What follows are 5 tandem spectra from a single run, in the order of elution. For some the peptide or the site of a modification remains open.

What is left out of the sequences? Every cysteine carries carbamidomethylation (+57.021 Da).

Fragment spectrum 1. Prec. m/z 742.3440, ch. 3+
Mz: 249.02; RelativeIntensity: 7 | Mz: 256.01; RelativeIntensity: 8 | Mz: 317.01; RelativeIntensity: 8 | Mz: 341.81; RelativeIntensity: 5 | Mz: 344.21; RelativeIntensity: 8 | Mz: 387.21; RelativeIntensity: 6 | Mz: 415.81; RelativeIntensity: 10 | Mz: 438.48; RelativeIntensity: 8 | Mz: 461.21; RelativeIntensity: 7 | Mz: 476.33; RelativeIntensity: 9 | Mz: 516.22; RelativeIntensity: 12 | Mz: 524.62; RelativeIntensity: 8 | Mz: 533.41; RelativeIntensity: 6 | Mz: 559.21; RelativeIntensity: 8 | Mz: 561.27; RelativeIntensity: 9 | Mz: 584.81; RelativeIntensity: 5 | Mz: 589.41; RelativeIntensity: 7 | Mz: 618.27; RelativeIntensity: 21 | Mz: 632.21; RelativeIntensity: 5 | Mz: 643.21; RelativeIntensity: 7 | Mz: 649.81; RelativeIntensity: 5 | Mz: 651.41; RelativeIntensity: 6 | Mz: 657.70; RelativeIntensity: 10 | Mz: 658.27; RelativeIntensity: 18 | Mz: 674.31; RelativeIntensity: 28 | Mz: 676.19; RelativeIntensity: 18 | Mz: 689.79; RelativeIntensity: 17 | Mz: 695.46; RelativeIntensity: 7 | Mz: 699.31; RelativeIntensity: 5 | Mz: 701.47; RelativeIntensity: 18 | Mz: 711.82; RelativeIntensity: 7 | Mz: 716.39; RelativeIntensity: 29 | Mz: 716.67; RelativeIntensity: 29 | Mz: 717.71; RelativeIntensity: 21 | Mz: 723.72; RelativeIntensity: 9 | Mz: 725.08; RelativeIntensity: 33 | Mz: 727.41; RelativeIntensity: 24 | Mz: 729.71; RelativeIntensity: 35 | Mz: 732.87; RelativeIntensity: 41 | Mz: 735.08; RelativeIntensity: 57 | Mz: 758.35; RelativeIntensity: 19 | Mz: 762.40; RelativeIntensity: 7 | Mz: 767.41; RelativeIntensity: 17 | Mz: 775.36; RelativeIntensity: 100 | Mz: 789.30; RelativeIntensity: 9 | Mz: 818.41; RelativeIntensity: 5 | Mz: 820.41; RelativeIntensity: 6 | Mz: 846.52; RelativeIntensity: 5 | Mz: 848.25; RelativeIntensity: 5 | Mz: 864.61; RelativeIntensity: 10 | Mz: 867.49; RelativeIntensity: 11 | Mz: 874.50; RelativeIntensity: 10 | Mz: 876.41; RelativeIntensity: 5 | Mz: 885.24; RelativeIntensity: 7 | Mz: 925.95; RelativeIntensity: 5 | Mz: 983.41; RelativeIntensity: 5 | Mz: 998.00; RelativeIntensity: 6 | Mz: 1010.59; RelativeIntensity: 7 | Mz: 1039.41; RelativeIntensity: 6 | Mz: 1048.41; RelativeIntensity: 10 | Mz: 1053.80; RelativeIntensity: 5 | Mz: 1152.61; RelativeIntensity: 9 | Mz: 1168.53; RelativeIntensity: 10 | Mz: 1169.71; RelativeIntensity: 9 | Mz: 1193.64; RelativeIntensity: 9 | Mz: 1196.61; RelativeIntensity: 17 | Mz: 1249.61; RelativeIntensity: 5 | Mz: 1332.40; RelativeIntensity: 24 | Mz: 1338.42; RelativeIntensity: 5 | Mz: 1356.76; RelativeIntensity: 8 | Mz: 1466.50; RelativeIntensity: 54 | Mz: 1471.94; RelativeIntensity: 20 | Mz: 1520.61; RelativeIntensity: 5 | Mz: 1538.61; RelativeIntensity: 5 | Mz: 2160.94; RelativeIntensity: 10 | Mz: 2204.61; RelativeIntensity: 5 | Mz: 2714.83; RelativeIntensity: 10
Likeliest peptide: ACAAESDKPVFSSVTPEGDEK isolated at M+1 (probable, 90%)
Fragment annotation: {"516.22": "y10-NH3 2+ or y10-H2O 2+", "524.62": "y10 2+", "559.21": "y5-H2O", "632.21": "b12 2+", "674.31": "y6", "676.19": "b13 2+", "716.39": "b14-H2O 2+", "725.08": "b14 2+", "758.35": "y7-NH3", "775.36": "y7", "874.50": "y8", "925.95": "y17 2+", "1039.41": "b20 2+", "1048.41": "y10"}

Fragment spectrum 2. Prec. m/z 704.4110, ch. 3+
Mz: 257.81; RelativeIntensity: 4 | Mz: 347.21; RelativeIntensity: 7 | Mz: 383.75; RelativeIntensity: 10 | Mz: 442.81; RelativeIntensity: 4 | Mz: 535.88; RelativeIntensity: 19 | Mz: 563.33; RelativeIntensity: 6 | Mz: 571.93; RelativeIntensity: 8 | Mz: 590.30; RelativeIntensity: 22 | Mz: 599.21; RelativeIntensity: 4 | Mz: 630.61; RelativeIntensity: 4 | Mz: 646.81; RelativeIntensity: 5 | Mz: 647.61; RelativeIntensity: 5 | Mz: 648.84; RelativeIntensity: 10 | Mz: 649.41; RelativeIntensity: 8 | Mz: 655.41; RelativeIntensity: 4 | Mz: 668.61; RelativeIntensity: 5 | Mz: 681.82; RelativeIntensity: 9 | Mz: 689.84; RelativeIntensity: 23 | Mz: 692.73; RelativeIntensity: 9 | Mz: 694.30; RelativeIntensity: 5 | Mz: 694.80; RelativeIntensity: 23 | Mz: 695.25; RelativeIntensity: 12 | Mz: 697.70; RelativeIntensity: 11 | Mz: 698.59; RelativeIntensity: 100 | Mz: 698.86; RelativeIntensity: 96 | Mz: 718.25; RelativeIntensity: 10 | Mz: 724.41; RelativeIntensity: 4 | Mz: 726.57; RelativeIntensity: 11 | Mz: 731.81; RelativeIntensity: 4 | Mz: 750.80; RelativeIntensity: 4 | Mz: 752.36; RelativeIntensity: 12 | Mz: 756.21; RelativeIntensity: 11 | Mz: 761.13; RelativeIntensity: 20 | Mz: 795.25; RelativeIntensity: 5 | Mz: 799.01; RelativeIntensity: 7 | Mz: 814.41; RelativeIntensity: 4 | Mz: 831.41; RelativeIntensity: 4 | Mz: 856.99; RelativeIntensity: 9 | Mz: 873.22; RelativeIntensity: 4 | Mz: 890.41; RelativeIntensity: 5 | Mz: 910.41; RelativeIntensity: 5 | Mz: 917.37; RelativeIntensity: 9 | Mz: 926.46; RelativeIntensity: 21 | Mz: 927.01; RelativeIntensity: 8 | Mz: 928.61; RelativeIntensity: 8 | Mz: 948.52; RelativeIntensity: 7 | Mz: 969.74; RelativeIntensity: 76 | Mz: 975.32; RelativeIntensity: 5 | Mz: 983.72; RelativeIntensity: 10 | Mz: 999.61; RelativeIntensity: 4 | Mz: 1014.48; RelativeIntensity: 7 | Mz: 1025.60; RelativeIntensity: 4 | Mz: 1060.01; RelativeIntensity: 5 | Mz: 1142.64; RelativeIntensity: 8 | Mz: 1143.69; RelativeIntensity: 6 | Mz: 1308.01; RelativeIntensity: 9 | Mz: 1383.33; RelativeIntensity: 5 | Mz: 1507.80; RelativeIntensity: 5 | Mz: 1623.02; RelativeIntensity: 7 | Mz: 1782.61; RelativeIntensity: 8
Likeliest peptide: IFSEIKPLLTPEQLELLK (probable, 90%)
Fragment annotation: {"535.88": "y9 2+", "571.93": "b10 2+", "590.30": "b5", "648.84": "y11 2+", "697.70": "y12 2+", "698.59": "precursor-H2O 3+", "718.25": "b6", "726.57": "y6-NH3", "752.36": "y13-H2O 2+", "910.41": "b8-H2O", "926.46": "b16 2+ or y16 2+", "928.61": "b8", "969.74": "y8", "999.61": "y17 2+", "1142.64": "b10", "1143.69": "b10 iso1"}

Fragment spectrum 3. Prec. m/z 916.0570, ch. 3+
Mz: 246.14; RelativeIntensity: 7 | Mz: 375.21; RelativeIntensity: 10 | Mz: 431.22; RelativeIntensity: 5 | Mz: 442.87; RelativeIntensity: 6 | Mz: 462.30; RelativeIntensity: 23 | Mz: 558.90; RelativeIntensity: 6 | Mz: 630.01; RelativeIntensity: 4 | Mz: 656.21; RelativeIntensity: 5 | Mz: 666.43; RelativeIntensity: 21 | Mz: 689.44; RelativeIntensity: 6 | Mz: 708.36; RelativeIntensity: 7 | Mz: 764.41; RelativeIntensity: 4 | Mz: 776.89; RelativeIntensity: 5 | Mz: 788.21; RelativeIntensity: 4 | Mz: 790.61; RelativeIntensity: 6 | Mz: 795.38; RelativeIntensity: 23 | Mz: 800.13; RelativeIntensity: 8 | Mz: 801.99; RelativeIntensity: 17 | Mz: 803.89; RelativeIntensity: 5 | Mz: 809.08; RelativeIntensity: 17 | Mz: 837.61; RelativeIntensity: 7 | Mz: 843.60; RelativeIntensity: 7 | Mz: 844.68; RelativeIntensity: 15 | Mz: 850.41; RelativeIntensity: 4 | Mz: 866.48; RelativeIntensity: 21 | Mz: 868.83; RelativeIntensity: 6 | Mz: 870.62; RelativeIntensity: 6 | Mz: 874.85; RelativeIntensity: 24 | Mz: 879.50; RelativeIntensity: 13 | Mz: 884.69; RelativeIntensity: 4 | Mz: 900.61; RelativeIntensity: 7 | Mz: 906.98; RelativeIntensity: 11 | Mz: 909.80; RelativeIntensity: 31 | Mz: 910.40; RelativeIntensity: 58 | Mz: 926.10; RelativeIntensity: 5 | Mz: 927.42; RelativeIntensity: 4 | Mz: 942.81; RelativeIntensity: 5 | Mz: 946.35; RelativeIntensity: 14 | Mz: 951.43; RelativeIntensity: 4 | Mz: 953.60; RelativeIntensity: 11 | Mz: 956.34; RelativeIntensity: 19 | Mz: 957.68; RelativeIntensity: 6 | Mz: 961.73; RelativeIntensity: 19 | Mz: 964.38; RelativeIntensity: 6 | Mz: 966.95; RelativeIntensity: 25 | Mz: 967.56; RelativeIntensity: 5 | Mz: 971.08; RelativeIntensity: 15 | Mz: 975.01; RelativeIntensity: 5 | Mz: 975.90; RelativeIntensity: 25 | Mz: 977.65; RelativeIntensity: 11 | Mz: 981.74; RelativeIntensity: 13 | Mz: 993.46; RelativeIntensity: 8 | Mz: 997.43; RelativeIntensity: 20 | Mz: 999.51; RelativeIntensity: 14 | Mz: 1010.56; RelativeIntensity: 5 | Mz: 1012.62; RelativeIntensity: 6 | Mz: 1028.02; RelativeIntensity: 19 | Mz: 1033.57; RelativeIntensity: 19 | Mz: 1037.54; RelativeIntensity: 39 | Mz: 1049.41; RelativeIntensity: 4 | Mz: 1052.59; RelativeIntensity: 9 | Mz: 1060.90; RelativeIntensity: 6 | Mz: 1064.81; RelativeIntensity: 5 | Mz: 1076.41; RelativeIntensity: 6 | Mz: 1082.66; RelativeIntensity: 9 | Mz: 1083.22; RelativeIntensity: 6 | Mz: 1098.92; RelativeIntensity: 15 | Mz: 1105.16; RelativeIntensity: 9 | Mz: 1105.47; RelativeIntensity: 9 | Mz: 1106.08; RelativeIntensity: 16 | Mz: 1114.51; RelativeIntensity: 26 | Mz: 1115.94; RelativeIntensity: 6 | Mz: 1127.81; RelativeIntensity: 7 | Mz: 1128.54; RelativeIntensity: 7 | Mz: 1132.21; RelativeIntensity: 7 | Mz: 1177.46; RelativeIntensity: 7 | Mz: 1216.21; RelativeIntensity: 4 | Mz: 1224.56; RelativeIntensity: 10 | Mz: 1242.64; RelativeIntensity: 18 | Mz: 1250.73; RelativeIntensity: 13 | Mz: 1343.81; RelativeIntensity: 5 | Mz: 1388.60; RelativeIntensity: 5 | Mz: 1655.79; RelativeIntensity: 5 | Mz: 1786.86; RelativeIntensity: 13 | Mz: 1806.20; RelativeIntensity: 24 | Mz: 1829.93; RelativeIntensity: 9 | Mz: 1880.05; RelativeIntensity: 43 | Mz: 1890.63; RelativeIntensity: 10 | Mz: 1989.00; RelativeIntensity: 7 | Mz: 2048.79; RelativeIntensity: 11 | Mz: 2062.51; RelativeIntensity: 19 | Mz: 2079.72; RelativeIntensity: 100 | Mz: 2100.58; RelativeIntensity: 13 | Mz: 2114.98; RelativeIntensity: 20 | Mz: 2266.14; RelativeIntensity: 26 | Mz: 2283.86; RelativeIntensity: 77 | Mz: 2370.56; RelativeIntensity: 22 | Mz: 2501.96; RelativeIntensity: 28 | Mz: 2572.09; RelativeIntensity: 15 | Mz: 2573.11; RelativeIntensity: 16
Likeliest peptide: FDFHEPATIAEACQMMAEFGSEAR isolated at M+1 (confident, 98%)
Fragment annotation: {"246.14": "y2", "375.21": "y3", "462.30": "y4", "630.01": "b11 2+", "666.43": "y6", "795.38": "y7", "809.08": "y14 2+", "844.68": "y15 2+", "866.48": "y8", "874.85": "b15 2+", "909.80": "precursor-H2O 3+", "927.42": "b8-H2O", "951.43": "y17 2+", "966.95": "b17-H2O 2+", "975.90": "b17 2+", "997.43": "y9", "1105.16": "b19-H2O 2+", "1128.54": "y10", "1250.73": "b22 2+", "1880.05": "b16", "2079.72": "b18", "2283.86": "b20"}

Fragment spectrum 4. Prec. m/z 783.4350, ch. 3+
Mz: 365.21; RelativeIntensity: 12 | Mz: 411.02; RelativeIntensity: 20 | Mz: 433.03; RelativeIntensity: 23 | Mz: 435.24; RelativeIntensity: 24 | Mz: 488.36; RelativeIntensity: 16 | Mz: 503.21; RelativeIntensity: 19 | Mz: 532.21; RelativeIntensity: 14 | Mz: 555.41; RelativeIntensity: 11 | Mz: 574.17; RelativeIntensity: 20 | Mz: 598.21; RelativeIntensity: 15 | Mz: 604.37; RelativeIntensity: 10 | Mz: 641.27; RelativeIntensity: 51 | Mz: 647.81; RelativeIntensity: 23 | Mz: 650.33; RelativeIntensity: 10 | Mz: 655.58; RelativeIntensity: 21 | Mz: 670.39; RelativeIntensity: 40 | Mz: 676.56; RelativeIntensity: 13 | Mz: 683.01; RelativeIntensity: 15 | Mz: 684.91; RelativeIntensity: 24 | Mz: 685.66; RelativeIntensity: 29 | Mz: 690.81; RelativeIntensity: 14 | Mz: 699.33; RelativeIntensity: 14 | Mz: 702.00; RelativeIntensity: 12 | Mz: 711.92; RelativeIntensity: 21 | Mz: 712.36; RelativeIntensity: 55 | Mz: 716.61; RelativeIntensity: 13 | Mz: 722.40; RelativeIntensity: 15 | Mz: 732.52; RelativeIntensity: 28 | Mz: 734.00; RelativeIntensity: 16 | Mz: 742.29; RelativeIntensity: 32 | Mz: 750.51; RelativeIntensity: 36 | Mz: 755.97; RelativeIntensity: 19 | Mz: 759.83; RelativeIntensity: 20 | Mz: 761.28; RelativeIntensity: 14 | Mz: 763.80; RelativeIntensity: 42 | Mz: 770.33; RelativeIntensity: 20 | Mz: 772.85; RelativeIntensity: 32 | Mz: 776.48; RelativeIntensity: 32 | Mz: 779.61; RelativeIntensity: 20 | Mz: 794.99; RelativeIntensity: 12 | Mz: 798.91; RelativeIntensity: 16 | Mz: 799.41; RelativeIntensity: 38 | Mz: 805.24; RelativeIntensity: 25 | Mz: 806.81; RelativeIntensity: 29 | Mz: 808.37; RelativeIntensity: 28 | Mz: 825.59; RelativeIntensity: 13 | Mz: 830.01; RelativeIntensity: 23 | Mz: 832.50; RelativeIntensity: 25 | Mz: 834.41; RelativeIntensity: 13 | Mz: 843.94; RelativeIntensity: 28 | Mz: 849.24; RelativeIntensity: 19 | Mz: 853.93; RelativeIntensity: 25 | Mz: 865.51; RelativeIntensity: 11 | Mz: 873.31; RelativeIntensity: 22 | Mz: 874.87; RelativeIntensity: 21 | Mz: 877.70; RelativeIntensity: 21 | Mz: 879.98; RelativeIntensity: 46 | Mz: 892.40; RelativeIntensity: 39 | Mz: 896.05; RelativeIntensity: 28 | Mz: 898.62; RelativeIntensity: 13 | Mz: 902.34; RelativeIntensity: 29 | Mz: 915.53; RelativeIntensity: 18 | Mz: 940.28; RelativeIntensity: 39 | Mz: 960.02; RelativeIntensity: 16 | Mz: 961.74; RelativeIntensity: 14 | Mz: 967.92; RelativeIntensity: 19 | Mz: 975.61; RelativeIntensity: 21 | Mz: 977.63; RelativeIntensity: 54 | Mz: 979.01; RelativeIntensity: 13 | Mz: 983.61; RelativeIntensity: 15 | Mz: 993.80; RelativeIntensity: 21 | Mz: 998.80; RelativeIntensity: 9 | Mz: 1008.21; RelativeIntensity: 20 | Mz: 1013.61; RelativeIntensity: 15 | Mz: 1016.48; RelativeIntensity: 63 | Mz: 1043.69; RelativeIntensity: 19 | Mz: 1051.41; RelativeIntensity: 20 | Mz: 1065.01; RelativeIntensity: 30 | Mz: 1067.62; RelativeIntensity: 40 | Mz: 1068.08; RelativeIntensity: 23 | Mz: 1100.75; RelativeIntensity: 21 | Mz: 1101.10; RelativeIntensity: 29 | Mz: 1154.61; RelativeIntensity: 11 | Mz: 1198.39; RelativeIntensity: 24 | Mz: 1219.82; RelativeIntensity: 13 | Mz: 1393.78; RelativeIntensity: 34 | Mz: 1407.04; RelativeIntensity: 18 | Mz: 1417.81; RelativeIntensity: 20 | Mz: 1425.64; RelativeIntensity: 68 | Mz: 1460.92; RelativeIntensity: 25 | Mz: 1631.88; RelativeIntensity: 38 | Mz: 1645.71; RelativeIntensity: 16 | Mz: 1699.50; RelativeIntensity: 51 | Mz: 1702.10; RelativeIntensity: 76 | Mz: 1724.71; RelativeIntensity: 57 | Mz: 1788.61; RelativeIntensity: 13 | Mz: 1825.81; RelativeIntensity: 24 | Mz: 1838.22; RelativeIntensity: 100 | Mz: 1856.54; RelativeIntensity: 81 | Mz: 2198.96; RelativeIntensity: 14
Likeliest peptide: AEEGLGHLIMFGLGGIYVEVLK isolated at M+3 (confident, 99%)
Fragment annotation: {"488.36": "y4", "647.81": "y12 2+ or y18-H2O 3+", "684.91": "b13 2+", "732.52": "y6-H2O", "742.29": "b15 2+", "750.51": "y6", "770.33": "y14 2+", "776.48": "precursor-H2O 3+", "798.91": "b16 2+", "879.98": "b17 2+", "977.63": "y9", "1043.69": "b20 2+", "1051.41": "b10", "1425.64": "b14 or y13", "2198.96": "b21"}

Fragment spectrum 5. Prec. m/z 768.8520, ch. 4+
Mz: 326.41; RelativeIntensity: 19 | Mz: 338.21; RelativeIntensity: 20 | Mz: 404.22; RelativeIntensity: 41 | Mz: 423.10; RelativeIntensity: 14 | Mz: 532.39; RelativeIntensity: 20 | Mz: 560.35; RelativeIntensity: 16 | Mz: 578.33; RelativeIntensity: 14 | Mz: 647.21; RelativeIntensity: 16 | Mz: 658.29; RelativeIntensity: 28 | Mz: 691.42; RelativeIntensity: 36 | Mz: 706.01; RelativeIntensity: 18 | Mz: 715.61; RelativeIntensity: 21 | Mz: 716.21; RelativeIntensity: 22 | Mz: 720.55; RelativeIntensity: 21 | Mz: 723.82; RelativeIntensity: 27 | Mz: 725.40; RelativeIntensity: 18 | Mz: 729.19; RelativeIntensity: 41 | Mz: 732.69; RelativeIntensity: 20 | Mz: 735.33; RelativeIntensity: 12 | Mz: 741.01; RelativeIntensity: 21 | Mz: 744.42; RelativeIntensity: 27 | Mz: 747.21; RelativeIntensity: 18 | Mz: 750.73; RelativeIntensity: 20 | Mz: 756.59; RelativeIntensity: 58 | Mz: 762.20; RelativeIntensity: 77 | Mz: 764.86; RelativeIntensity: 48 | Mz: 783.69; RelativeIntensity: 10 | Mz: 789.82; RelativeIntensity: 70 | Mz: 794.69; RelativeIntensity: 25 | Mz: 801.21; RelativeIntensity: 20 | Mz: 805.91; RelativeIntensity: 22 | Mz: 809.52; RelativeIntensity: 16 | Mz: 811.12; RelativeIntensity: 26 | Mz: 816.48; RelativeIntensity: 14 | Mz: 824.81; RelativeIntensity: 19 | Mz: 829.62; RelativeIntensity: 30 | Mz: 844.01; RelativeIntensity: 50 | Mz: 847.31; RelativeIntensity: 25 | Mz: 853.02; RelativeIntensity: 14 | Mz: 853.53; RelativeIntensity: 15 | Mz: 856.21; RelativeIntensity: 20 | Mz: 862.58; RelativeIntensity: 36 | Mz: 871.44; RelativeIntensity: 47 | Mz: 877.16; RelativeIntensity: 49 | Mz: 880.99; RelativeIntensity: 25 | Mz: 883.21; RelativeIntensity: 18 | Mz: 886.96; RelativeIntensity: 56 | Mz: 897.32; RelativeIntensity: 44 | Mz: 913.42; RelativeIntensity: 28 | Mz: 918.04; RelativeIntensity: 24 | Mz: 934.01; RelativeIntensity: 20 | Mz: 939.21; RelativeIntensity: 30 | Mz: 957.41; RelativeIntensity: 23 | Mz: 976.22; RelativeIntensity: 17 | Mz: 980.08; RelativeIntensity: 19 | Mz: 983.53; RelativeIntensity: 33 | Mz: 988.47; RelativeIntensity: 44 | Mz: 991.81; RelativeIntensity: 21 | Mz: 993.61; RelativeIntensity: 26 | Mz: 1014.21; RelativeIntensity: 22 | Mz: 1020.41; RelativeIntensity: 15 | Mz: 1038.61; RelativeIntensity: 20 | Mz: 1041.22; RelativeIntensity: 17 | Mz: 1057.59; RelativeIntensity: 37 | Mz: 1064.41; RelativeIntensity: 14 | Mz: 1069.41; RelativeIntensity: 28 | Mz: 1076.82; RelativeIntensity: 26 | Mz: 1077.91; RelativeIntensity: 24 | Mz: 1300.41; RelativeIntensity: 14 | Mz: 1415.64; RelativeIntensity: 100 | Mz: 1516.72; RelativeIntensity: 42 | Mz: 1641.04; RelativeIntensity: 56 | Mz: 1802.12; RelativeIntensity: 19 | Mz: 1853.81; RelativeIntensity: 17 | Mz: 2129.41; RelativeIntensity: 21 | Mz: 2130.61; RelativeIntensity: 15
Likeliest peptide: DFRIN[+0.9840]DTETISAEM[+15.9949]LDEWLDSLQADK (unlikely, 25%) / DFRINDTETISAEM[+15.9949]LDEWLDSLQADK isolated at M+1 (unlikely, 15%)
Deamidation and a 13C precursor both add about 1 Da.
Fragment annotation, taking the likeliest candidate: {"532.39": "b4", "647.21": "b5 or b11 2+", "744.42": "b6-H2O", "747.21": "b13 2+", "762.20": "b6", "877.16": "b15 2+", "934.01": "y16 2+", "1041.22": "y18 2+", "1415.64": "y12-NH3"}

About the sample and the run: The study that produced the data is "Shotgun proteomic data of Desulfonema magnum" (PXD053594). The sample derives from Desulfonema magnum str. Montpellier. Conditions of this sample: material: cells; medium: 4-hydroxybenzoate; extract: whole-cell lysate, in-solution tryptic digest (shotgun). The proteins underwent trypsin digestion. Data acquired on Bruker Daltonics amaZon series. Fragment masses are of low resolution, good to about 0.5 m/z.